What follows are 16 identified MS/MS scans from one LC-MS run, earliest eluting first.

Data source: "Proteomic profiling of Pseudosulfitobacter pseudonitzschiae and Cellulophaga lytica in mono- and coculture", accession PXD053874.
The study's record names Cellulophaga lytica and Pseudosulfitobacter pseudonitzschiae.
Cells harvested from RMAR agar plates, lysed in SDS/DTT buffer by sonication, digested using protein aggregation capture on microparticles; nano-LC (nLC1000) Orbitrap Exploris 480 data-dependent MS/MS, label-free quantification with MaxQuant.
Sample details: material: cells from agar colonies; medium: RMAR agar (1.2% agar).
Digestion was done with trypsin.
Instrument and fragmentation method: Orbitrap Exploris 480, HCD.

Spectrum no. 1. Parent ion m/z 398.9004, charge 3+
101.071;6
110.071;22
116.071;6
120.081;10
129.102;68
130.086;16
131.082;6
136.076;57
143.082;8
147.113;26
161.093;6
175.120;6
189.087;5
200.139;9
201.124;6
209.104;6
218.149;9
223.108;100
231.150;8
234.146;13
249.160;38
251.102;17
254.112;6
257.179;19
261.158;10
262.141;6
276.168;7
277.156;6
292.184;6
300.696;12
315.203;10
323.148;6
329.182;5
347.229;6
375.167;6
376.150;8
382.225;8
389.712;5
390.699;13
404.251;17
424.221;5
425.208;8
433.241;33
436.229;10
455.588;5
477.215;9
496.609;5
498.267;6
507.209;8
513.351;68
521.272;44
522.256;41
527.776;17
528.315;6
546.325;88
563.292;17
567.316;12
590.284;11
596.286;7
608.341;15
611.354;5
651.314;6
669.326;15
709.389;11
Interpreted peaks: 129.102 = y1-H2O, 130.086 = y1-NH3, 136.076 = imm. Y, 147.113 = y1, 234.146 = y2, 347.229 = y3, 382.225 = y7-H2O^2, 404.251 = y4, 498.267 = b4-NH3, 567.316 = y5, 611.354 = b5-NH3
ID: KRETLYGISK
Match probability: 99%

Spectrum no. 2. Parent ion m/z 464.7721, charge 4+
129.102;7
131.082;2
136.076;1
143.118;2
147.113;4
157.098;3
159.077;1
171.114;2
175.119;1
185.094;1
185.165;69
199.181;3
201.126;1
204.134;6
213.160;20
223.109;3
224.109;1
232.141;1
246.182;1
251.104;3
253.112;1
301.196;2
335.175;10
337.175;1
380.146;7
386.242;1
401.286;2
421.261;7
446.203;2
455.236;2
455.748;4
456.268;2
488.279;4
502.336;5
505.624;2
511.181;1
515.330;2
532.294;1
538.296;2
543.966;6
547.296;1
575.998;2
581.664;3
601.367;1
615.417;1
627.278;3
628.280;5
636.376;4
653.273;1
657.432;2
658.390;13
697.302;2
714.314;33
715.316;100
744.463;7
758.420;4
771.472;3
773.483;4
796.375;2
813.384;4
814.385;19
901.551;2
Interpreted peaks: 175.119 = y1, 199.181 = a2, 401.286 = y3, 502.336 = y4, 505.624 = y14^3, 515.330 = y9^2, 543.966 = y15^3, 581.664 = y16^3, 615.417 = y5, 636.376 = y12^2, 773.483 = y7, 901.551 = y8
ID: IIDDKGGQKQGTITIIR
Match probability: 90%
Looks chimeric with: LVSYEMGK, 2+, precursor 463.74. Ions: 147.113 = y1, 204.134 = y2, 213.160 = b2, 335.175 = y3, 627.278 = y5, 714.314 = y6, 813.384 = y7

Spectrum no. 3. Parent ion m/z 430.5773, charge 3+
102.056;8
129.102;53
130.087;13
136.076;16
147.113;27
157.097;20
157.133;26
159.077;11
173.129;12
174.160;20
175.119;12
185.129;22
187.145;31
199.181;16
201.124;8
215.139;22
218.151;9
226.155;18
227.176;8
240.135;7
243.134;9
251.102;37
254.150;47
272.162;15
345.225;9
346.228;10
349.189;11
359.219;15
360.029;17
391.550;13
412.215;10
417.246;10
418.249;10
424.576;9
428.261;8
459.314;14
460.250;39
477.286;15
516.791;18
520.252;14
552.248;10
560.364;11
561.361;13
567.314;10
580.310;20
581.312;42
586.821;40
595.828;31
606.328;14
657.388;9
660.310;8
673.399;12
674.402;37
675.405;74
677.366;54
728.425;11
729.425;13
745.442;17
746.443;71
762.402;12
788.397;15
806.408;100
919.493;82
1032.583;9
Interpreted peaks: 102.056 = imm. E, 129.102 = a2, 130.087 = y1-NH3, 147.113 = y1, 157.097 = b2, 159.077 = int GT, 187.145 = int TI-CO, 199.181 = int II-CO, 201.124 = y2-NH3, 215.139 = int TI, 218.151 = y2, 227.176 = int II, 240.135 = b3-H2O, 243.134 = int IE, 254.150 = int GTI-H2O, 272.162 = int GTI, 349.189 = y3, 424.576 = prec-H2O^3, 460.250 = y8^2, 477.286 = y4, 516.791 = y9^2, 567.314 = y10^2, 586.821 = y11-H2O^2, 595.828 = y11^2, 606.328 = y5, 677.366 = y6, 788.397 = y7-H2O, 806.408 = y7, 919.493 = y8, 1032.583 = y9
ID: VGTIIEAEKMAK
Match probability: 99%

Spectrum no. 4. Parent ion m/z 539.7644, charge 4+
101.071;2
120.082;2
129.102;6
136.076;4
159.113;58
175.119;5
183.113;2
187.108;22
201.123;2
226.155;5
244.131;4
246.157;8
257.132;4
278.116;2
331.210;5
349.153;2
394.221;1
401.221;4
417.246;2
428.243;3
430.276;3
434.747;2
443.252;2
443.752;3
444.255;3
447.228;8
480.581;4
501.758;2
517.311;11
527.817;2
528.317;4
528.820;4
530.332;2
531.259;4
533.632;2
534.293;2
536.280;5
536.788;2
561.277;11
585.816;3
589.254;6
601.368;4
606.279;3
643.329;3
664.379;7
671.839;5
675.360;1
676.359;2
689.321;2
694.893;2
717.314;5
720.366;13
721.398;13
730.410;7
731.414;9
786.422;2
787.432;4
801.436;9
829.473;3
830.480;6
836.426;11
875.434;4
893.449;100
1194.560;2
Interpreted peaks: 101.071 = imm. Q, 175.119 = y1, 246.157 = y2, 428.243 = y7^2, 480.581 = y13^3, 536.280 = y9^2, 585.816 = y10^2, 589.254 = b4, 643.329 = y11^2, 671.839 = y12^2, 689.321 = a5, 717.314 = b5, 720.366 = y13^2
ID: DRWMQPGDVTDIPRQDAR
Match probability: 90%
Looks chimeric with: FRGAEPKVEALLER, 3+, precursor 538.97. Ions: 417.246 = y3, 530.332 = y4, 561.277 = b5, 601.368 = y5, 730.410 = y6, 786.422 = b7, 829.473 = y7

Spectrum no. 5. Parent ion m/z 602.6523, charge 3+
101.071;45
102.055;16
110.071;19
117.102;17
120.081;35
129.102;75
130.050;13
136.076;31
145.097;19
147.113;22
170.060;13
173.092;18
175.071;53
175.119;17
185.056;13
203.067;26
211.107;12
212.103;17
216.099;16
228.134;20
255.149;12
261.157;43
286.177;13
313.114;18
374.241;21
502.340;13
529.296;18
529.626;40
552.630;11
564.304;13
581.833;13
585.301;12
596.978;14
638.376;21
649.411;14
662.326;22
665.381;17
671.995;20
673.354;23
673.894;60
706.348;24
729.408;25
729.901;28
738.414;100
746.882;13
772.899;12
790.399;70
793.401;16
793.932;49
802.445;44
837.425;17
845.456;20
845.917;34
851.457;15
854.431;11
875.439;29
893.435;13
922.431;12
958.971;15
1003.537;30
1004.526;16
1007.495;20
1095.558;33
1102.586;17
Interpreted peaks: 101.071 = imm. Q, 102.055 = imm. E, 120.081 = imm. F, 129.102 = y1-H2O, 147.113 = y1, 175.071 = a2, 185.056 = b2-H2O, 203.067 = b2, 261.157 = y2, 313.114 = b3-H2O, 374.241 = y3, 502.340 = y4, 581.833 = y9^2, 596.978 = prec-NH3^3, 638.376 = y10^2, 649.411 = y5, 665.381 = y11-NH3^2, 673.894 = y11^2, 729.408 = y12-H2O^2, 729.901 = y12-NH3^2, 738.414 = y12^2, 793.932 = y13-NH3^2, 802.445 = y13^2
ID: DSQEALREDLFKINK
Match probability: 99%

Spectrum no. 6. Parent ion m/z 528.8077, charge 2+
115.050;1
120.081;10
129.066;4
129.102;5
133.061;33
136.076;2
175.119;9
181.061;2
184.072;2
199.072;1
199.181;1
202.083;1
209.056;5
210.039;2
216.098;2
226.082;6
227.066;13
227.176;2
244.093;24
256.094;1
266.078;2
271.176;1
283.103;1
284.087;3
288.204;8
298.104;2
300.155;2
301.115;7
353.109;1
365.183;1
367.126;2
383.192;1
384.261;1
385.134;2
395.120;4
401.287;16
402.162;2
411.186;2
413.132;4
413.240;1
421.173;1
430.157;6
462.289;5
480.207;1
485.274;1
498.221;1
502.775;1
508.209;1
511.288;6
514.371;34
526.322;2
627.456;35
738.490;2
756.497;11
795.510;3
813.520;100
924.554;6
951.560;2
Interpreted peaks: 175.119 = y1, 199.181 = int IL-CO, 216.098 = a2, 226.082 = b2-H2O, 227.066 = b2-NH3, 227.176 = int IL, 244.093 = b2, 271.176 = y2-NH3, 283.103 = b3-H2O, 284.087 = b3-NH3, 288.204 = y2, 300.155 = int GEI, 301.115 = b3, 384.261 = y3-NH3, 401.287 = y3, 402.162 = a4, 413.132 = b4-NH3, 413.240 = int GEIL, 430.157 = b4, 462.289 = y8-H2O^2, 514.371 = y4, 627.456 = y5, 738.490 = y6-H2O, 756.497 = y6, 795.510 = y7-H2O, 813.520 = y7, 924.554 = y8-NH3
ID: DQGEILLLR
Match probability: 99%

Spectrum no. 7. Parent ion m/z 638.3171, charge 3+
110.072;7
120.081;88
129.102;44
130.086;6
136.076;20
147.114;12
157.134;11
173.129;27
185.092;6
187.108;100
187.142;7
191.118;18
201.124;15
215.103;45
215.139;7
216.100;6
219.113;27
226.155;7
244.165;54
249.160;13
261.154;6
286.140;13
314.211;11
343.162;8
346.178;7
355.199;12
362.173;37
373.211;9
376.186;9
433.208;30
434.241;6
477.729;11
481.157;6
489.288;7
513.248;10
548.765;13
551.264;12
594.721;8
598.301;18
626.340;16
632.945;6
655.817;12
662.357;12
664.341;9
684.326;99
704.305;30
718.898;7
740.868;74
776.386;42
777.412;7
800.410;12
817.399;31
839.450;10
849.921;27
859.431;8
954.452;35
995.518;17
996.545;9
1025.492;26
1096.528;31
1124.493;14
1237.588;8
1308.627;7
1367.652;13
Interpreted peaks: 110.072 = imm. H, 120.081 = imm. F, 129.102 = y1-H2O, 130.086 = y1-NH3, 147.114 = y1, 173.129 = int IS-CO, 187.108 = a2, 191.118 = int FA-CO, 201.124 = int IS, 215.103 = b2, 219.113 = int FA, 226.155 = y2-H2O, 244.165 = y2, 286.140 = int IGD, 343.162 = int GDVA, 362.173 = b3, 433.208 = b4, 477.729 = y8^2, 513.248 = y9^2, 598.301 = y11^2, 655.817 = y12^2, 684.326 = y13^2, 704.305 = y6, 740.868 = y14^2, 776.386 = y15^2, 849.921 = y16^2, 954.452 = y8, 1025.492 = y9, 1367.652 = y13
ID: DVFAIGDVAAHISEEDPK
Match probability: 98%

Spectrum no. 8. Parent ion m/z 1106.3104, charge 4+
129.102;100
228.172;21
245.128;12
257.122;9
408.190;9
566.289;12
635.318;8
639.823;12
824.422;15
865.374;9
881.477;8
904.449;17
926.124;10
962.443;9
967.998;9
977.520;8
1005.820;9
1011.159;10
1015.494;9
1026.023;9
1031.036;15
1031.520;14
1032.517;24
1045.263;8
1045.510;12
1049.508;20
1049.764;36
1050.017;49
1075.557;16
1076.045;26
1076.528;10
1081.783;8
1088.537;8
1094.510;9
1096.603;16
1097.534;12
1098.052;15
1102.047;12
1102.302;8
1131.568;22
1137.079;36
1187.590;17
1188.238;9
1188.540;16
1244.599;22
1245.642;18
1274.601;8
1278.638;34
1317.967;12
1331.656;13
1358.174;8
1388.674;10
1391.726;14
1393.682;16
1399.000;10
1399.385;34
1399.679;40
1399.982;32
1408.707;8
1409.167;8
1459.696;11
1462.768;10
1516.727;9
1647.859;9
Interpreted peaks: 129.102 = y1-H2O, 228.172 = b2, 245.128 = int PF, 257.122 = int GQA, 408.190 = int PFY, 566.289 = y10^2, 635.318 = int PFYNI, 639.823 = y11^2, 824.422 = y15^2, 904.449 = y8, 967.998 = b17^2, 977.520 = b8, 1011.159 = b27^3, 1015.494 = y9-NH3, 1031.036 = y18^2, 1032.517 = y9, 1049.508 = y37^4, 1049.764 = y37^4 isotope, 1050.017 = y37^4 2nd isotope, 1075.557 = b19^2, 1088.537 = y19^2, 1102.047 = prec-NH3^4, 1102.302 = prec-NH3^4 isotope, 1131.568 = y10, 1137.079 = y20^2, 1187.590 = y21^2, 1244.599 = y22^2, 1274.601 = b22^2, 1278.638 = y11, 1331.656 = b23^2, 1358.174 = y24^2, 1391.726 = y12, 1399.000 = y37^3, 1399.679 = y25-H2O^2, 1408.707 = y25^2, 1462.768 = y13, 1647.859 = y15
ID: VKPFYNIDDLDGKTTNINTPDWNIGQAIFVQNENASNKK
Match probability: 90%

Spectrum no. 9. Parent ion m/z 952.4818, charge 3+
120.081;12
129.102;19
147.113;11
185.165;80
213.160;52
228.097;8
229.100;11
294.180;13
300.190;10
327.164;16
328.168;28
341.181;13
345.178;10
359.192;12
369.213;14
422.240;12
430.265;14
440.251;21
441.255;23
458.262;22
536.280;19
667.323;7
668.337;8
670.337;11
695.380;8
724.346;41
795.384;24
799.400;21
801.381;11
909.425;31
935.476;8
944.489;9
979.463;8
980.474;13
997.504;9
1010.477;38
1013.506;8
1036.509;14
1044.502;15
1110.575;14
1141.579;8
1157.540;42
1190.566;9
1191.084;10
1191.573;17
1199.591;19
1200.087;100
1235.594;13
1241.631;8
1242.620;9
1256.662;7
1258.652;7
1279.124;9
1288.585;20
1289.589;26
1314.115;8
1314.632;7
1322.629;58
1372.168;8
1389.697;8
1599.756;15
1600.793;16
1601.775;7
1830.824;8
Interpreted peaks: 120.081 = imm. F, 129.102 = y1-H2O, 147.113 = y1, 185.165 = a2, 213.160 = b2, 229.100 = int PM, 294.180 = y2, 300.190 = b3, 328.168 = int PMV, 345.178 = int VSSA, 369.213 = b4-H2O, 422.240 = y3, 430.265 = a5, 440.251 = b5-H2O, 441.255 = int PMVI, 458.262 = b5, 536.280 = y4, 667.323 = y5, 668.337 = b7-H2O, 724.346 = y6, 795.384 = y7, 909.425 = y8, 979.463 = y17^2, 1010.477 = y9, 1157.540 = y10, 1190.566 = y21-H2O^2, 1191.084 = y21-NH3^2, 1199.591 = y21^2, 1256.662 = b12, 1288.585 = y11, 1289.589 = y11 isotope, 1599.756 = y14
ID: IVSSAPMVIKDDPTLMFTNAGMNQFK
Match probability: 99%

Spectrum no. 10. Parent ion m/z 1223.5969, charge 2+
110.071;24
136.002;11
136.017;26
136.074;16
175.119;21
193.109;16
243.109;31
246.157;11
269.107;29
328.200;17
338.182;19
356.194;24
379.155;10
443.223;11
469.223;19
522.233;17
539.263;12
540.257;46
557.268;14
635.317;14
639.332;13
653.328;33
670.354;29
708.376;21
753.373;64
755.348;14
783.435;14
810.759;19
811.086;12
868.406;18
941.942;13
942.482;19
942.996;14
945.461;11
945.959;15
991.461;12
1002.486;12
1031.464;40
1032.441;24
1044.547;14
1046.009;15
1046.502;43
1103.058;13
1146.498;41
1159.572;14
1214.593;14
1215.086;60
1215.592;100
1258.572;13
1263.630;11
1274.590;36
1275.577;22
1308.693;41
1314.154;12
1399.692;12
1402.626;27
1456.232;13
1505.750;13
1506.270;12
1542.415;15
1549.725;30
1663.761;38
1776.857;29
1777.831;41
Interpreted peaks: 136.074 = imm. Y, 175.119 = y1, 243.109 = b3, 328.200 = a4, 338.182 = y2, 356.194 = b4, 443.223 = b5, 469.223 = y3, 539.263 = b6-H2O, 540.257 = y4, 557.268 = b6, 639.332 = y5, 653.328 = b7-NH3, 670.354 = b7, 708.376 = b13^2, 753.373 = y6, 783.435 = b8, 868.406 = y7, 945.461 = y15^2, 945.959 = y15^2 isotope, 1002.486 = y16^2, 1031.464 = y8, 1044.547 = b10, 1046.009 = y17^2, 1046.502 = b19-NH3^2, 1146.498 = y9, 1159.572 = y19^2, 1214.593 = prec-H2O^2, 1215.086 = prec-NH3^2, 1215.592 = prec-NH3^2 isotope, 1274.590 = y10, 1402.626 = y11, 1549.725 = y12, 1663.761 = y13, 1776.857 = y14
ID: GANISNILNFQKDYDNVAMYR
Match probability: 99%

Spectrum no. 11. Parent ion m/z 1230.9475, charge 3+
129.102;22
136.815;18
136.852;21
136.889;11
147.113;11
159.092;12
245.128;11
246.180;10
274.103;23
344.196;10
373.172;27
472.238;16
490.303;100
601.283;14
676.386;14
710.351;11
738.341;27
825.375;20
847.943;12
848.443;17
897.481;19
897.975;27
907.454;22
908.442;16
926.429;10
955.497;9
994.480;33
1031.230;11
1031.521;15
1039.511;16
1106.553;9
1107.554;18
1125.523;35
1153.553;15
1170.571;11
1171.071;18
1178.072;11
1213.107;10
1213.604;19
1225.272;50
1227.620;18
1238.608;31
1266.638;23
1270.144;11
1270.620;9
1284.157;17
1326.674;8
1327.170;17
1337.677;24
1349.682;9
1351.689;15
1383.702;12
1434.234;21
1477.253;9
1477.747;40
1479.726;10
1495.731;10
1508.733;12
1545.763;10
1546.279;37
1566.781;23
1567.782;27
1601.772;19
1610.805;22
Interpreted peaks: 129.102 = y1-H2O, 147.113 = y1, 159.092 = imm. W, 245.128 = int PF, 246.180 = y2, 274.103 = b3, 344.196 = int KSQ, 373.172 = b4, 472.238 = b5, 490.303 = y4, 601.283 = b6, 676.386 = y5, 710.351 = a7, 738.341 = b7, 825.375 = b8, 847.943 = y14^2, 848.443 = y14^2 isotope, 897.481 = y15^2, 897.975 = y15^2 isotope, 907.454 = y7, 926.429 = b9, 994.480 = y8, 1039.511 = b10, 1106.553 = b22^2, 1125.523 = y9, 1153.553 = b11, 1170.571 = b23^2, 1171.071 = b23^2 isotope, 1213.107 = y22^2, 1213.604 = y22^2 isotope, 1225.272 = prec-NH3^3, 1238.608 = y10, 1266.638 = b12, 1326.674 = y24^2, 1327.170 = y24^2 isotope, 1337.677 = b13, 1351.689 = y11, 1383.702 = b27-H2O^2, 1477.253 = y27^2, 1477.747 = b15-H2O, 1479.726 = y12, 1495.731 = b15, 1545.763 = y28^2, 1566.781 = y13, 1567.782 = y13 isotope, 1601.772 = y29-NH3^2
ID: SGEVVEHSTLNLASASAEDVKSQLLMSGC[+71.0371]WPFVK
Match probability: 90%

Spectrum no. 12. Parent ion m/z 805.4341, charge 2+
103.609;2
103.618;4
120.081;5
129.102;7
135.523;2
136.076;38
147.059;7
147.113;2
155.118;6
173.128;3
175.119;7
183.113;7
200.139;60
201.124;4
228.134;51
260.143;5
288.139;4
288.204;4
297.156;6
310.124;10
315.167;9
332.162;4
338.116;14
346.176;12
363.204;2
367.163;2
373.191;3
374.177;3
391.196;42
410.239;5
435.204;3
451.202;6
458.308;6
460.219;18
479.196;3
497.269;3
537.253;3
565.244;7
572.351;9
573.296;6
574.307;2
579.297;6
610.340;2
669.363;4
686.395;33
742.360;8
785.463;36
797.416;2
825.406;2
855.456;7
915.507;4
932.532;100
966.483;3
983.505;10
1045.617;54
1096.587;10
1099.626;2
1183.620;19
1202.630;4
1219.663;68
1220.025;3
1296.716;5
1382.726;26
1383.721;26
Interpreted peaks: 120.081 = imm. F, 136.076 = imm. Y, 175.119 = y1, 200.139 = a2, 228.134 = b2, 260.143 = int C[+71.0371]I-CO, 288.139 = int C[+71.0371]I, 288.204 = y2, 310.124 = int YC[+71.0371]-CO, 338.116 = int YC[+71.0371], 363.204 = a3, 373.191 = b3-H2O, 391.196 = b3, 435.204 = int C[+71.0371]IF, 451.202 = int LYC[+71.0371], 458.308 = y4, 537.253 = a4, 565.244 = b4, 572.351 = y5, 610.340 = y10^2, 669.363 = y6-NH3, 686.395 = y6, 785.463 = y7, 915.507 = y8-NH3, 932.532 = y8, 1045.617 = y9, 1202.630 = y10-NH3, 1219.663 = y10, 1382.726 = y11, 1383.721 = y11 isotope
ID: NLYC[+71.0371]IFVNNGLLR
Match probability: 90%

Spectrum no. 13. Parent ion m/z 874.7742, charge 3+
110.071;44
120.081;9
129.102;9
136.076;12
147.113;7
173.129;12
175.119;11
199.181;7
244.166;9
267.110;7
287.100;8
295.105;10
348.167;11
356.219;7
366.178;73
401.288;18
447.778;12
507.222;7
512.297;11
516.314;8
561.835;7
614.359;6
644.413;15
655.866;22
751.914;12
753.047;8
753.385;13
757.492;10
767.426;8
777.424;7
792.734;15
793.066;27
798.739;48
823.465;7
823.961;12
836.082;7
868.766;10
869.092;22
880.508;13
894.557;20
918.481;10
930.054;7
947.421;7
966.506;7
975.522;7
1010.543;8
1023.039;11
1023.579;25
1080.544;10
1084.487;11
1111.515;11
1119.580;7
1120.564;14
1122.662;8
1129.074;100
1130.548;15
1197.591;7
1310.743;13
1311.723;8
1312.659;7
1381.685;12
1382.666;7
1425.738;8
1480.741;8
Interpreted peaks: 110.071 = imm. H, 136.076 = imm. Y, 175.119 = y1, 267.110 = int EH, 348.167 = b3-H2O, 366.178 = b3, 401.288 = y3, 447.778 = y7^2, 507.222 = b9^2, 512.297 = y8^2, 516.314 = y4, 561.835 = y9^2, 644.413 = y5, 655.866 = y11^2, 753.047 = y20^3, 753.385 = y20^3 isotope, 757.492 = y6, 798.739 = y21^3, 868.766 = prec-H2O^3, 869.092 = prec-NH3^3, 894.557 = y7, 1023.039 = y18^2, 1023.579 = y8, 1080.544 = y19^2, 1084.487 = b10, 1111.515 = b20^2, 1120.564 = y20-NH3^2, 1122.662 = y9, 1129.074 = y20^2, 1197.591 = y21^2, 1310.743 = y11, 1425.738 = y12
ID: VEHPDNSYAALDGMVEHIKDILR
Match probability: 99%

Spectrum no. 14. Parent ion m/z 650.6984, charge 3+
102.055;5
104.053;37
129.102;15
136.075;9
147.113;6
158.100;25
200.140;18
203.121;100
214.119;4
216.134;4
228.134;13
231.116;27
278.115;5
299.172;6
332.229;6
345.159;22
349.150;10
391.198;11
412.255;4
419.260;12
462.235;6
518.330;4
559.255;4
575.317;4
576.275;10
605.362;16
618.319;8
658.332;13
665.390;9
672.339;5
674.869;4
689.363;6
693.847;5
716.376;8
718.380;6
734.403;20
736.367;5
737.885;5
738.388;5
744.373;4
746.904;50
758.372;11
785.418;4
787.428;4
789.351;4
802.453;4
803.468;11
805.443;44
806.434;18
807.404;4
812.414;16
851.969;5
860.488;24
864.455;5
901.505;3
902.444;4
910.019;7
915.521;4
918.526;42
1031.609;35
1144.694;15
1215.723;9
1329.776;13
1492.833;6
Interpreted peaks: 102.055 = imm. E, 104.053 = imm. M, 129.102 = y1-H2O, 136.075 = imm. Y, 147.113 = y1, 200.140 = int NL-CO, 203.121 = a2, 214.119 = int VN, 216.134 = int SK, 228.134 = int NL, 231.116 = b2, 278.115 = int YN, 299.172 = int NAL, 332.229 = y3, 345.159 = b3, 349.150 = int YNA, 391.198 = int NLY, 412.255 = int NALL, 419.260 = y4, 462.235 = int LYNA, 518.330 = y5, 605.362 = y6, 665.390 = y13^2, 734.403 = y7, 787.428 = y8-H2O, 803.468 = y15^2, 805.443 = y8, 851.969 = y16-NH3^2, 860.488 = y16^2, 901.505 = y9-NH3, 902.444 = b8-NH3, 910.019 = y17^2, 918.526 = y9, 1031.609 = y10, 1144.694 = y11, 1215.723 = y12, 1329.776 = y13, 1492.833 = y14
ID: MVNLYNALLLAESVSKGK
Match probability: 99%

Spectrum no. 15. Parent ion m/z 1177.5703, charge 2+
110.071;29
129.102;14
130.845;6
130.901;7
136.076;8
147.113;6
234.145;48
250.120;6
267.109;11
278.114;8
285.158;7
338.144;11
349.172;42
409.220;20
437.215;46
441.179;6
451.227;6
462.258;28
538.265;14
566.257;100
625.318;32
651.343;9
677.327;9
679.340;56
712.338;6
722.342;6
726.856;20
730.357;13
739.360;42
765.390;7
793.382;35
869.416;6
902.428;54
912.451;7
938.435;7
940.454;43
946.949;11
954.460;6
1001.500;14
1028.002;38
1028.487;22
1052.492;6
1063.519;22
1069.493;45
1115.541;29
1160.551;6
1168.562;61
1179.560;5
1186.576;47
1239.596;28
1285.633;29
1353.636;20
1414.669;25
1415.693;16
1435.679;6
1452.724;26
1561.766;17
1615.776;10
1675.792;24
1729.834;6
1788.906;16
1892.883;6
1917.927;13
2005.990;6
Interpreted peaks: 110.071 = imm. H, 129.102 = y1-H2O, 136.076 = imm. Y, 147.113 = y1, 234.145 = y2, 250.120 = int YN-CO, 267.109 = int HE, 278.114 = int YN, 285.158 = int VAN, 338.144 = int AHE, 349.172 = y3, 409.220 = a4, 437.215 = b4, 441.179 = int YNY, 451.227 = int IAHE, 462.258 = y4, 538.265 = a5, 566.257 = b5, 625.318 = y5, 651.343 = a6, 677.327 = b12^2, 679.340 = b6, 722.342 = y6-NH3, 726.856 = b13^2, 739.360 = y6, 765.390 = a7, 793.382 = b7, 902.428 = y7, 938.435 = b16-NH3^2, 940.454 = b8, 946.949 = b16^2, 1001.500 = y8, 1028.002 = y17^2, 1052.492 = b18-NH3^2, 1063.519 = y18^2, 1069.493 = b9, 1115.541 = y9, 1168.562 = b10, 1186.576 = y10, 1239.596 = b11, 1285.633 = y11, 1353.636 = b12, 1414.669 = y12, 1435.679 = b13-NH3, 1452.724 = b13, 1561.766 = y13, 1615.776 = b14, 1675.792 = y14, 1729.834 = b15, 1788.906 = y15, 1892.883 = b16, 1917.927 = y16, 2005.990 = b17
ID: DIAHELNFEVANVYNYIDSK
Match probability: 99%

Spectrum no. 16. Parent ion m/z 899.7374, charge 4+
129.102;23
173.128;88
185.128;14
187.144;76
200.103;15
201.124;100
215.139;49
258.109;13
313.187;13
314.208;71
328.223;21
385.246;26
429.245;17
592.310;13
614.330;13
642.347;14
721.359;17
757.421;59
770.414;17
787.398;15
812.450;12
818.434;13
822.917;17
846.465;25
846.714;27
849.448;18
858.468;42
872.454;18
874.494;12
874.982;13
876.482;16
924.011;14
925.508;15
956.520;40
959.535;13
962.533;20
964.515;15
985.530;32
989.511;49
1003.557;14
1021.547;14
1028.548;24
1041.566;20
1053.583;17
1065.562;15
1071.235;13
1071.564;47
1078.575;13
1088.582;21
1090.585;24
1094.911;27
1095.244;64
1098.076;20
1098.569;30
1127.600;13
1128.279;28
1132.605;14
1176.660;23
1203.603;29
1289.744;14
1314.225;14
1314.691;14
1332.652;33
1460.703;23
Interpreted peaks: 173.128 = a2, 185.128 = int LA, 200.103 = int AQ, 201.124 = b2, 258.109 = int QE, 313.187 = int LAQ, 314.208 = b3, 385.246 = b4, 614.330 = int PGSPFK, 642.347 = b6, 757.421 = y6, 787.398 = y13^2, 822.917 = y14^2, 858.468 = y7, 872.454 = y15^2, 956.520 = y26^3, 964.515 = y17^2, 985.530 = y27^3, 989.511 = y8, 1003.557 = b20-NH3^2, 1021.547 = y18^2, 1028.548 = y28^3, 1071.235 = y29^3, 1071.564 = y9-NH3, 1088.582 = y9, 1094.911 = y30^3, 1095.244 = y30^3 isotope, 1127.600 = y20^2, 1132.605 = y31^3, 1203.603 = y10, 1332.652 = y11, 1460.703 = y12
ID: SLLAQESPGSPFKVINALVALQEDVMTPEDKIR
Match probability: 99%